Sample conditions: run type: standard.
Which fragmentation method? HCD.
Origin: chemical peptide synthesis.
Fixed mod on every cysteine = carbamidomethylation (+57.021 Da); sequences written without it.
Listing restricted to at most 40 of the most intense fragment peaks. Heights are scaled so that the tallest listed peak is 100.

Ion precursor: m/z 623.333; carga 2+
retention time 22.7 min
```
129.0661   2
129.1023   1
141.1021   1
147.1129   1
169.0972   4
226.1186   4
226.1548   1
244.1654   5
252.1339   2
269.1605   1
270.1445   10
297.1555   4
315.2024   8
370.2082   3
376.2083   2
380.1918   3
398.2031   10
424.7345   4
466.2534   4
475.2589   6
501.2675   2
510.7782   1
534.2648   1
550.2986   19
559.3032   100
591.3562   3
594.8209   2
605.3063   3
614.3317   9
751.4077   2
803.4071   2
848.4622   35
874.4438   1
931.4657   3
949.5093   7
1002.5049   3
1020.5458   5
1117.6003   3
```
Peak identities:
* 147.1129 = y1 +K
* 244.1654 = y2 +P
* 315.2024 = y3 +A
* 501.2675 = y5 +AD
* 751.4077 = y7 +HL
* 376.2083 = y7²⁺
* 848.4622 = y8 +P
* 424.7345 = y8²⁺
* 949.5093 = y9 +T
* 475.2589 = y9²⁺
* 1020.5458 = y10 +A
* 510.7782 = y10²⁺
* 1117.6003 = y11 +P
* 559.3032 = y11²⁺
* 594.8209 = y12²⁺ +A
* 129.0661 = b2 +GA
* 226.1186 = b3 +P
* 297.1555 = b4 +A
* 398.2031 = b5 +T
* 931.4657 = b10
* 1002.5049 = b11 +A
* 129.1023 = y1-H2O
* 226.1548 = y2-H2O
* 466.2534 = y9-H2O²⁺
* 550.2986 = y11-H2O²⁺
* 380.1918 = b5-H2O
* 269.1605 = a4
* 370.2082 = a5
* 614.3317 = precursor-H2O²⁺
* 141.1021 = internal AP-CO
* 169.0972 = internal AP
* 252.1339 = internal PAT-H2O
* 270.1445 = internal PAT
* 534.2648 = internal PHLAD
* 605.3063 = internal PHLADA
Candidate peptides:
1. GAPATPHLADAPK [0.99]
Modified residues: none
Molecular formula: C55H88N16O17
Theoretical neutral mass: 1244.6513 Da
Share of listed intensity explained: 98%
Backbone bonds with an ion: 10 of 12
Residues whose order the peaks leave open: H7-L8, A9-D10